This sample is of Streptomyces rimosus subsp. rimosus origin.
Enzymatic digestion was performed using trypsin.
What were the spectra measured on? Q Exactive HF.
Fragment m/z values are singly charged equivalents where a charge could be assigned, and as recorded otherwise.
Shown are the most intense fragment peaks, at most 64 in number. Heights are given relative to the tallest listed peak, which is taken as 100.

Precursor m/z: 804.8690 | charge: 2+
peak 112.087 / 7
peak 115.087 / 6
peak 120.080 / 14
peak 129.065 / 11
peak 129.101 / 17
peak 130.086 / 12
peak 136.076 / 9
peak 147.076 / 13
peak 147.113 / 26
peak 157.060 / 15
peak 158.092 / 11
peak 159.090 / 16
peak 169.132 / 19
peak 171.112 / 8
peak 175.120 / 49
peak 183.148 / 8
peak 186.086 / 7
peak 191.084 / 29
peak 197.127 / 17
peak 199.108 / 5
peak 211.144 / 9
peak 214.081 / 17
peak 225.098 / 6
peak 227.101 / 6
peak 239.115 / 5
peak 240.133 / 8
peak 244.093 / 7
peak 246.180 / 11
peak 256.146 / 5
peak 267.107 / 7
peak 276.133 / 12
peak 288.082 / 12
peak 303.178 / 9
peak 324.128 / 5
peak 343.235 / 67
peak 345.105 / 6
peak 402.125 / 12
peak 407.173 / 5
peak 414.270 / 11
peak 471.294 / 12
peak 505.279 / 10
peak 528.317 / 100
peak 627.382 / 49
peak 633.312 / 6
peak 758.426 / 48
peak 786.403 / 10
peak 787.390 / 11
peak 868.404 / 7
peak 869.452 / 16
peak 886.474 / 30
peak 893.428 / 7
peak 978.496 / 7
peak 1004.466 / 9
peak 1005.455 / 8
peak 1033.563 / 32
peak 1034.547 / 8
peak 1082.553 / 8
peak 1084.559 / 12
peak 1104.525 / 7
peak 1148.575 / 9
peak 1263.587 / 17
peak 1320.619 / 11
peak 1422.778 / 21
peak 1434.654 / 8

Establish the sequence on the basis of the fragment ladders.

Precursor: m/z 804.8690; charge: 2+; neutral mass: 1607.723 Da.

y ladder from the C-terminus, baseline water + proton = 19.018:
y1 147.113: +128.095 = K
y2 246.180: +99.067 = V
y3 343.235: +97.055 = P
y4 414.270: +71.035 = A
y5 471.294: +57.024 = G
y6 528.317: +57.023 = G
y7 627.382: +99.065 = V
y8 758.426: +131.044 = M
y9 886.474: +128.048 = Q
y11 1148.575: +262.101 = tentatively D + F, order unknown
y12 1263.587: +115.012 = perhaps D
y13 1320.619: +57.032 = G
y 1434.654: +114.035 = perhaps N, or G + G
From the final y ion to the whole peptide (MH+): 174.08 = perhaps S + S

Combined: [gap 174.08][gap 114.035]G[gap 115.012][gap 262.101]QMVGGAPVK. These steps give only the mass of each gap.

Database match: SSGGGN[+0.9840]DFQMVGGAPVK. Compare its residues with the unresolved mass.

SS accounts for the 174.08 gap (calc. 174.064).
GG accounts for the 114.035 gap (calc. 114.043).
N[+0.9840] accounts for the 115.012 gap (calc. 115.027).
DF accounts for the 262.101 gap (calc. 262.095).
The peptide's calculated mass is 1607.725 Da.

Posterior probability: 98%
Ion assignments: 120.080 = imm(F), 129.065 = int. GA, 129.101 = y1-H2O, 130.086 = y1-NH3, 147.076 = a2, 147.113 = y1, 157.060 = b2-H2O, 169.132 = int. PV-CO, 186.086 = int. GGA, 197.127 = int. PV, 214.081 = b3-H2O, 246.180 = y2, 276.133 = int. FQ, 288.082 = int. GN[+0.9840]D, 343.235 = y3, 345.105 = int. GGN[+0.9840]D, 407.173 = int. FQM, 414.270 = y4, 471.294 = y5, 528.317 = y6, 627.382 = y7, 758.426 = y8, 869.452 = y9-NH3, 886.474 = y9, 1033.563 = y10, 1148.575 = y11, 1263.587 = y12, 1320.619 = y13, 1434.654 = y15